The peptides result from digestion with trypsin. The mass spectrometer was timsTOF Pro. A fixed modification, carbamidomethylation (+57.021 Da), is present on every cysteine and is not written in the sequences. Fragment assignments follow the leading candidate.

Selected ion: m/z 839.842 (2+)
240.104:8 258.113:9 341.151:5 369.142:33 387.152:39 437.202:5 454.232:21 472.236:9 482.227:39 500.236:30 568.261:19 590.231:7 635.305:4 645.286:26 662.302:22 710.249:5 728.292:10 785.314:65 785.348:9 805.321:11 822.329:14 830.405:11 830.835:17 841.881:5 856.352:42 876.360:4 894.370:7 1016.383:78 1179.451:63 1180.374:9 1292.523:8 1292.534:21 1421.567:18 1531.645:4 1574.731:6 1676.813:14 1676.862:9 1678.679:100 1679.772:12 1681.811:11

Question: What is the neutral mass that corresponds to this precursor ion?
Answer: Neutral mass = 2 × (m/z − 1.00728) = 1677.669 Da.

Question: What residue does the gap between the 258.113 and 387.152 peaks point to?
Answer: Spacing 129.039 -> glutamate (E), residue mass 129.043.

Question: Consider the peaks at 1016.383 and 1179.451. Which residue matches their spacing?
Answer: Peak-to-peak difference 163.068; matches tyrosine (Y), residue mass 163.063.

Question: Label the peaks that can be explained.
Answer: 1678.679 precursor+ | 1016.383 y_8+ | 785.314 y_6+ | 1179.451 y_9+ | 856.352 y_7+ | 387.152 b_3+ | 482.227 b_4-H2O+ | 369.142 b_3-H2O+ | 500.236 b_4+ | 645.286 b_5-H2O+ | 568.261 y_4+ | 1421.567 y_11+ | 830.835 precursor-H2O++ | 805.321 b_6-H2O+ | 728.292 y_5+ | 258.113 b_2+ | 1292.523 y_10+ | 590.231 y_9++ | 894.370 b_7+ | 876.360 b_7-H2O+

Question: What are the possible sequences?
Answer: EQEIYCAGCYEEK (confident, 99%)

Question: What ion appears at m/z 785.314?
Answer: That's y_6+ at m/z 785.314, in other words the last 6 residues (GCYEEK), charge 1+.